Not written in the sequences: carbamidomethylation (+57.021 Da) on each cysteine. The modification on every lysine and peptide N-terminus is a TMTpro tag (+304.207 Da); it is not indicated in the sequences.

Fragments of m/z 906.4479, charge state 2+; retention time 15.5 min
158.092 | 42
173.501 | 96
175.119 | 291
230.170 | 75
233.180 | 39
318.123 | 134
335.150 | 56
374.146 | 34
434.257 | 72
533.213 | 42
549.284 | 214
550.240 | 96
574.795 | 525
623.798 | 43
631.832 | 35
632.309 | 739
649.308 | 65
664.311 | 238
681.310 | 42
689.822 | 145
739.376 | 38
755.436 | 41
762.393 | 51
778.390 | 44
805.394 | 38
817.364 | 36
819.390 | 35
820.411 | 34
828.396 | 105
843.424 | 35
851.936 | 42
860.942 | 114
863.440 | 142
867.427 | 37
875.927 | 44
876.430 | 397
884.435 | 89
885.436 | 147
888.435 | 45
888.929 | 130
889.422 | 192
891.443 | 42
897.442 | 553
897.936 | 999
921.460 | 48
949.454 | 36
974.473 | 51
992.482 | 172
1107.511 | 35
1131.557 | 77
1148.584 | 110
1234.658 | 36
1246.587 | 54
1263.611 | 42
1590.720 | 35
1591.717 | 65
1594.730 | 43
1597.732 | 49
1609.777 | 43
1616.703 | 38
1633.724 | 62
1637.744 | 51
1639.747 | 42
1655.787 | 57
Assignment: EDDRETLVSQCR (0.99)
Theoretical neutral mass: 1810.8804 Da
Precursor mass error: +0.5 ppm
Share of listed intensity explained: 69%
Bond coverage: 10 of 11
Order not fixed by the main ion series: S9-Q10
Annotated peaks: 897.936 is parent-NH3 2+; 632.309 is y10 2+; 897.442 is parent-H2O 2+; 574.795 is y9 2+; 175.119 is y1; 664.311 is b3; 549.284 is b2; 992.482 is y8; 689.822 is y11 2+; 863.440 is y7; 318.123 is y2-NH3; 1148.584 is y9; 550.240 is y4; 1131.557 is y9-NH3; 434.257 is b1; 649.308 is y5; 335.150 is y2; 1246.587 is y10-NH3; 762.393 is y6; 974.473 is y8-H2O; 921.460 is a5; 623.798 is y10-NH3 2+; 1263.611 is y10; 533.213 is y4-NH3; 158.092 is y1-NH3; 681.310 is y11-NH3 2+; 739.376 is b10 2+; 949.454 is b5; 819.390 is b11 2+; 631.832 is b8 2+; 820.411 is b4

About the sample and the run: The material is from Rattus norvegicus. Sample conditions: material: whole brain. enzyme=trypsin. MS2 spectra: HCD, acquired on Orbitrap Fusion.